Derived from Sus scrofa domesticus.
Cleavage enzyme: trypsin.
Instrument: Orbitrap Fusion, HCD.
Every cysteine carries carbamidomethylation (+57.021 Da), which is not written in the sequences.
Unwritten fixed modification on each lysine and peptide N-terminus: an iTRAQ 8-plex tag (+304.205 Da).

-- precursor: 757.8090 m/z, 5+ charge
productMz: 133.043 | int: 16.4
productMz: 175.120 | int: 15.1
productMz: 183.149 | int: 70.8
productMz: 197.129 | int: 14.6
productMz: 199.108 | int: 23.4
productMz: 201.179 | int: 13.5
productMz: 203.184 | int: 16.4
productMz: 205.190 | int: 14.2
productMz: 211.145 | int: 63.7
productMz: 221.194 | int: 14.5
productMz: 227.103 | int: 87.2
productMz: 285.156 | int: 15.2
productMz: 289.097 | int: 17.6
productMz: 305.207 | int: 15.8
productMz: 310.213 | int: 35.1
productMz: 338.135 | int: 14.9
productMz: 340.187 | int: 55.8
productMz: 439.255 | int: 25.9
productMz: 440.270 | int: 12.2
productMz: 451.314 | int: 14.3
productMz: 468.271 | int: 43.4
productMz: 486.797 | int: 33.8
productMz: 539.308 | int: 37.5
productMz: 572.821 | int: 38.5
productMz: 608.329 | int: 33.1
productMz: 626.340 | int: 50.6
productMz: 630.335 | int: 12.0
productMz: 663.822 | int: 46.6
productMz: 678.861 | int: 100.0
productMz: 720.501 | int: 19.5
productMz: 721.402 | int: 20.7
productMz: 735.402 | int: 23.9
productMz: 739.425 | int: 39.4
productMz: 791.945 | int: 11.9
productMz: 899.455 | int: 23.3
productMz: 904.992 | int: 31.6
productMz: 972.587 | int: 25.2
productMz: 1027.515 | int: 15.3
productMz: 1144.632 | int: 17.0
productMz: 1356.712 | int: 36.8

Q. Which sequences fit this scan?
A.
1. YASICQQNGIVPIVEPEILPDGDHDLKR (confidence 0.99)

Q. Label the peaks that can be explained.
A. imm. C(cam) 133.043, y1 175.120, internal PI-CO 183.149, internal VP 197.129, internal EP-CO 199.108, internal PI 211.145, internal EP 227.103, internal NGI 285.156, internal CQ 289.097, internal IVP 310.213, internal PEI 340.187, internal PIVE 439.255, b1 468.271, y5^2 486.797, b2 539.308, y7^2 572.821, b3-H2O 608.329, b3 626.340, y8^2 630.335, y9^2 678.861, y3 720.501, y10^2 735.402, b4 739.425, y11^2 791.945, b5 899.455, y13^2 904.992, y5 972.587, b6 1027.515, y7 1144.632, y9 1356.712

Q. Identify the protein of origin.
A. Fructose-bisphosphate aldolase (ALDOA, A0A8D1HN75), residues 346 to 373 (not unique: other genes encoding it, 7).

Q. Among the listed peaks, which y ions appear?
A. y1, y3, y5, y7, y8, y9, y10, y11 and y13.

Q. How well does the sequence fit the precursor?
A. The error is +0.2 ppm relative to the theoretical m/z of 757.8089.

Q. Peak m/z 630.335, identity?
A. m/z 630.335 represents y8^2, namely the last 8 residues (DGDHDLKR), charge 2+.